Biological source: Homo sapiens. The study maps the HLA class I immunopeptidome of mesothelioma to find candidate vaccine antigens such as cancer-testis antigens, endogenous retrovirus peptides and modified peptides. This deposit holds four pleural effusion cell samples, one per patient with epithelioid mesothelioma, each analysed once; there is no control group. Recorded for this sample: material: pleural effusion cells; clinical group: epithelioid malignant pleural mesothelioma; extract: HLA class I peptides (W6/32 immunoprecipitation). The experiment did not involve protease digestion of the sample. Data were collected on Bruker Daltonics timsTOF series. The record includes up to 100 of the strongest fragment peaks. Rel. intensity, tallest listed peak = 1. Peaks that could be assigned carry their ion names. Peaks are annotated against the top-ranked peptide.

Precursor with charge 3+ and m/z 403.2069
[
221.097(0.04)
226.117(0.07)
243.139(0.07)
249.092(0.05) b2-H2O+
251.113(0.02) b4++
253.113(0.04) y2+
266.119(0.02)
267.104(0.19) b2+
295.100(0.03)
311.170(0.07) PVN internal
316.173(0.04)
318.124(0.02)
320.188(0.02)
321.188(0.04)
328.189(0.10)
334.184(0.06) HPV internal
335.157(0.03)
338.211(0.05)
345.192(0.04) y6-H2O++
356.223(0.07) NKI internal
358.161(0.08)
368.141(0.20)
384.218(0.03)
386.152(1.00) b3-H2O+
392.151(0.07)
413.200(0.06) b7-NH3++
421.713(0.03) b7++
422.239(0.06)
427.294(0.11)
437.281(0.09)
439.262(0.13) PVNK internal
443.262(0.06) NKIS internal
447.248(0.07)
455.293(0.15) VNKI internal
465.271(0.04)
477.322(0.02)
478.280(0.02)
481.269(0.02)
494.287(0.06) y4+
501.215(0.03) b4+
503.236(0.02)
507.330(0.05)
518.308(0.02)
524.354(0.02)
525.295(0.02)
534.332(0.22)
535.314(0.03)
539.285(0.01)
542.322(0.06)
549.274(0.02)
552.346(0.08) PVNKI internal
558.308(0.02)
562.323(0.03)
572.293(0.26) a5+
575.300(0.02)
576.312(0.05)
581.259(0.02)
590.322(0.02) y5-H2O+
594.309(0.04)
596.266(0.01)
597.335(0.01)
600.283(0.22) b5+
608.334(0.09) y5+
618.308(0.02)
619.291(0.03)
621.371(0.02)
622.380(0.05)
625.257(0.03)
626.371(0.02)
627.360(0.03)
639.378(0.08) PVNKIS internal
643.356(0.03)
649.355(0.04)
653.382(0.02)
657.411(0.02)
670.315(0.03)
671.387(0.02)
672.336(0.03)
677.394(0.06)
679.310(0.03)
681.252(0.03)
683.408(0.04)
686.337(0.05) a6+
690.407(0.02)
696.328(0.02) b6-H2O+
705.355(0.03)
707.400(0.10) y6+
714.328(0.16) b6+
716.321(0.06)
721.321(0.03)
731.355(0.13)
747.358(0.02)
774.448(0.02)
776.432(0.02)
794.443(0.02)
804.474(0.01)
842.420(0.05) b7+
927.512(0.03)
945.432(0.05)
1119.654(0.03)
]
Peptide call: HEHPVNKISF, 99%
Calculated monoisotopic mass: 1206.6146 Da | Backbone bonds with an ion: 6 of 9 | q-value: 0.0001